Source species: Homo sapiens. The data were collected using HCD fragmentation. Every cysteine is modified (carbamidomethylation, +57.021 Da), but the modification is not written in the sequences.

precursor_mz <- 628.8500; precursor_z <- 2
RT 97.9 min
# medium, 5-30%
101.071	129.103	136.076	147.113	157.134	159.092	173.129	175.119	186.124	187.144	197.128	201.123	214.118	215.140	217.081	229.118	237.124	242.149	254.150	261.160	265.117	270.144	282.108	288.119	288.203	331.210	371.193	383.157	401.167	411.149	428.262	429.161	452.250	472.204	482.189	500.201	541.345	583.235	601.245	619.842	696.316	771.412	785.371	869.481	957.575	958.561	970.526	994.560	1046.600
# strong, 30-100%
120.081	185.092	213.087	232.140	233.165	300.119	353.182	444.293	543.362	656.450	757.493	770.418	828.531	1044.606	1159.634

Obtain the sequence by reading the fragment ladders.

Precursor m/z 628.8500 at 2+ works out to 1255.685 Da neutral mass.

The y ladder begins at 19.018 (water plus a proton) and is read from the C-terminus:
y1 175.119: +156.101 = R
y2 232.140: +57.021 = G
y3 331.210: +99.070 = V
y4 444.293: +113.083 = L/I
y5 543.362: +99.069 = V
y6 656.450: +113.088 = L/I
y7 757.493: +101.043 = T
y8 828.531: +71.038 = A
y9 957.575: +129.044 = E
y10 1044.606: +87.031 = S
y11 1159.634: +115.028 = D
Last y ion to MH+: 97.06 = P

Reading the b ions from the N-terminus, with a proton (1.007) as the start:
b2 213.087: +212.080 = a gap (could be D + P, in either order)
b3 300.119: +87.032 = S
b4 429.161: +129.042 = E
b5 500.201: +71.040 = A
b6 601.245: +101.044 = T

PDSEATLVLVGR, calculated mass 1255.677 Da, is the peptide that was matched. These steps cannot tell L from I.

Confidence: confident, 99%
Labelled peaks:
175.12 y1
232.14 y2
331.21 y3
444.29 y4
543.36 y5
656.45 y6
757.49 y7
828.53 y8
957.58 y9
1044.61 y10
1159.63 y11
213.09 b2
300.12 b3
429.16 b4
500.20 b5
601.25 b6
282.11 b3-H2O
411.15 b4-H2O
482.19 b5-H2O
583.24 b6-H2O
696.32 b7-H2O
185.09 a2
401.17 a4
472.20 a5
619.84 prec-H2O 2+
187.14 internal-TL-CO
197.13 internal-TL-H2O
215.14 internal-TL
217.08 internal-SE
288.12 internal-SEA